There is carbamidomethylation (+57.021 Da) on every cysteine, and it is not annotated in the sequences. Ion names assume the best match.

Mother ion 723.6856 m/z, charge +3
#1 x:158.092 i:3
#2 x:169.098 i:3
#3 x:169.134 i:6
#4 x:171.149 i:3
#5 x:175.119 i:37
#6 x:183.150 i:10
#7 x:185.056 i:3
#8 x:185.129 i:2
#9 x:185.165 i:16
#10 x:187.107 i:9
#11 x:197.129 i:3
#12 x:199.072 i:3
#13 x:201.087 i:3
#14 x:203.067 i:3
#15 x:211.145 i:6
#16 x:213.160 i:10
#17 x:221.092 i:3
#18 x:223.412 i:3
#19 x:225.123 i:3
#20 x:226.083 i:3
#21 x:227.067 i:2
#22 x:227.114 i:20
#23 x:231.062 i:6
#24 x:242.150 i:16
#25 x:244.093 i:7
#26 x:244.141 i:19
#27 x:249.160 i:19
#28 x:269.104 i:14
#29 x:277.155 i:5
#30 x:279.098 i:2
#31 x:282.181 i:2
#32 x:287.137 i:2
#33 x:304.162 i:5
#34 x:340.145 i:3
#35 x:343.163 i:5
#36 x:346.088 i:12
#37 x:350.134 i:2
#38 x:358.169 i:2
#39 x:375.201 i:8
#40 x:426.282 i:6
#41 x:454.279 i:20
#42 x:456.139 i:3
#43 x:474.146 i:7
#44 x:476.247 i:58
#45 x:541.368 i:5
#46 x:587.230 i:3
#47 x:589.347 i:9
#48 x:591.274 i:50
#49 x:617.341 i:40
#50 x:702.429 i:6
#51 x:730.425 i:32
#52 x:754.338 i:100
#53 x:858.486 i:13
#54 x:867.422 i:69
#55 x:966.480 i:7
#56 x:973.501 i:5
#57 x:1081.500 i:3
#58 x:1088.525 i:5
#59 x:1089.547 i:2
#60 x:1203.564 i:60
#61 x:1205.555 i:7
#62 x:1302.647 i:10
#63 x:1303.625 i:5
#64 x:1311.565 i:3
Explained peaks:
175.119 → y1 +R
304.162 → y2 +E
375.201 → y3 +A
476.247 → y4 +T
591.274 → y5 +D
754.338 → y6 +Y
867.422 → y7 +L
1311.565 → y11
244.141 → b2 +SR
454.279 → b4 +PI
617.341 → b5 +Y
730.425 → b6 +L
858.486 → b7 +Q
1203.564 → b10 +DDD
158.092 → y1-NH3
287.137 → y2-NH3
358.169 → y3-NH3
227.114 → b2-NH3
426.282 → a4
589.347 → a5
702.429 → a6
183.150 → internal-PI-CO
185.165 → internal-VL-CO
201.087 → internal-AE
203.067 → internal-DD-CO
211.145 → internal-PI
213.160 → internal-VL
231.062 → internal-DD
242.150 → internal-LQ
244.093 → internal-QD
249.160 → internal-IY-CO
277.155 → internal-IY
279.098 → internal-YD
346.088 → internal-DDD
474.146 → internal-QDDD
Candidate: SRPIYLQDDDVLYDTAER (0.99)
Formula: C94H145N25O34; Precursor mass error: -1.7 ppm; Matched intensity: 84%; Measured neutral mass: 2168.035 Da; Termini: one end was not made by the enzyme

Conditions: Species: Sordaria macrospora. Conditions of this sample: material: mycelium, biotin affinity-enriched proteins; medium: Biomalt maize medium. Digestion of the proteins employed trypsin. Data were collected on Q Exactive HF. Multiply charged fragments may be listed at their singly charged m/z, since the data were charge-deconvoluted.